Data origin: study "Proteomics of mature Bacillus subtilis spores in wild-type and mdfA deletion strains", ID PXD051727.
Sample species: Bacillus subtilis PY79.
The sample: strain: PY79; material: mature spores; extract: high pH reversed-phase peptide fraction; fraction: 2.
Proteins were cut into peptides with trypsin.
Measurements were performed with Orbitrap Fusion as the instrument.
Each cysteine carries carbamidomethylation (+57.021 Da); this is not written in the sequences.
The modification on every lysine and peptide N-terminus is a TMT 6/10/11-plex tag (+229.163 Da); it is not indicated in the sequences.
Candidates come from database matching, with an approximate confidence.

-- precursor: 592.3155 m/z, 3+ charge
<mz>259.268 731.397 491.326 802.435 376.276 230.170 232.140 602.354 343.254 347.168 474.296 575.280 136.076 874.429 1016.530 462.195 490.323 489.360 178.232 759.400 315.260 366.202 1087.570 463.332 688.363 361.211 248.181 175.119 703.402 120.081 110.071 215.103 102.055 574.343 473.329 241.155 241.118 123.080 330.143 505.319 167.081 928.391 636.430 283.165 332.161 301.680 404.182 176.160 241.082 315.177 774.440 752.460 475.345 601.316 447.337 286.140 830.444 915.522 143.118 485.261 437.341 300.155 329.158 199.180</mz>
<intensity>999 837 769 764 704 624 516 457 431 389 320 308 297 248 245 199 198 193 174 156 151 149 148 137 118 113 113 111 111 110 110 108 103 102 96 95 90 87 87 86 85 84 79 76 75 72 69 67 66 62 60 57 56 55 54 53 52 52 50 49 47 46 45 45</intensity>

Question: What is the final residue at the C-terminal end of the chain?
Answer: R (arginine).

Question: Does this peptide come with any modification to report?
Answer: Yes. On the peptide: deamidation on N12.

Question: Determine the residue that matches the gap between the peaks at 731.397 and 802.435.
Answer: The distance between the peaks is 71.038, which fits the residue mass of alanine (A), 71.037.

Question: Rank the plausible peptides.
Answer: MLQEAVDALIDN[Deamidated]GR - very strong

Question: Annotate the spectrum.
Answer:
  102.055 imm E
  175.119 y1
  215.103 internal-VD
  230.170 cleaved tag
  232.140 y2
  286.140 internal-AVD
  300.155 internal-EAV
  329.158 y3-H2O
  330.143 y3-NH3
  347.168 y3
  361.211 b1
  462.195 y4
  474.296 b2
  575.280 y5
  602.354 b3
  688.363 y6
  703.402 a4
  731.397 b4
  759.400 y7
  774.440 a5
  802.435 b5
  874.429 y8
  1016.530 b7
  1087.570 b8

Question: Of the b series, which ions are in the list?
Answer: b1, b2, b3, b4, b5, b7 and b8.

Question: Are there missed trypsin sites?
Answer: None.

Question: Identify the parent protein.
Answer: DNA-directed RNA polymerase subunit beta' (rpoC, P37871), residues 287 to 300.